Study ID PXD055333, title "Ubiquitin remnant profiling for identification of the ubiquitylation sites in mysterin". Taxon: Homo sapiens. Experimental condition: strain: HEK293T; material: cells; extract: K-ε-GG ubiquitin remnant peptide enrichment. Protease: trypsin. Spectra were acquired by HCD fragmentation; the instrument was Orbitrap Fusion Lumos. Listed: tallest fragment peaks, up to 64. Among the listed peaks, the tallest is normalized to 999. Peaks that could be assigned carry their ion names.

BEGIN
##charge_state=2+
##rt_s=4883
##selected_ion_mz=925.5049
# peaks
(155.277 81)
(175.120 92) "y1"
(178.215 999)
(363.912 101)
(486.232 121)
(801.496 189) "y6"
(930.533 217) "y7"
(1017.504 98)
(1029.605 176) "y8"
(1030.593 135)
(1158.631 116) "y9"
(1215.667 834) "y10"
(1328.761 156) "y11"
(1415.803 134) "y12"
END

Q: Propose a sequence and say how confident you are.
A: SLFSSIGEVESAK(gg)LIR
Chance of being right: 0.99

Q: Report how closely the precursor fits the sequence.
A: The calculated m/z equals 925.5045; accordingly, the error equals +0.4 ppm.

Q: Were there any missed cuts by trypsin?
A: Missed sites: 0.

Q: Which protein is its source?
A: ELAV-like protein 1 (ELAVL1, Q15717), residues 38 to 53.